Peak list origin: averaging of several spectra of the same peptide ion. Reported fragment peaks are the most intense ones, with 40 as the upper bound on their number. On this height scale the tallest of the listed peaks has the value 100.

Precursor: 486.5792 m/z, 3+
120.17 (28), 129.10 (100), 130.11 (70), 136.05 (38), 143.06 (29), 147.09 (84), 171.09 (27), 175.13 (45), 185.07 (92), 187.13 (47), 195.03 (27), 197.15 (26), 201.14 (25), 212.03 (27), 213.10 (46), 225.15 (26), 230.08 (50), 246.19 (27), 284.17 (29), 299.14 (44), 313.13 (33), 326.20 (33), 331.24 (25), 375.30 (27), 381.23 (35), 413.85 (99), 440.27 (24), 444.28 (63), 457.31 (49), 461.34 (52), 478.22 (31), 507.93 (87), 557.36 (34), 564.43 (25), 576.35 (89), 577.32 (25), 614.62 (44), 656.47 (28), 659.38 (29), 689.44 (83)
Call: DNTITSHLN[Deamidated]GASVK (confident, 99%)
Modified residues: deamidation on N9
Chemical formula: C60H100N18O24
Theoretical neutral mass: 1456.7158 Da
Intensity explained: 47%
Bonds covered: 10 of 13
Stretches of unproven order: D1-N2, G10-S12
Peak annotations: 147.09 (y1 +K) | 246.19 (y2 +V) | 461.34 (y5 +GAS) | 576.35 (y6 +N[Deamidated]) | 689.44 (y7 +L) | 413.85 (y8^2 +H) | 457.31 (y9^2 +S) | 507.93 (y10^2 +T) | 564.43 (y11^2 +I) | 230.08 (b2 +DN) | 331.24 (b3 +T) | 444.28 (b4 +I) | 656.47 (b13^2) | 212.03 (b2-H2O) | 313.13 (b3-H2O) | 577.32 (y6 13C)

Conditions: This one is from Zea mays. MS/MS fragmentation: HCD. Fragments were measured at unit resolution, so match them within 0.5 m/z.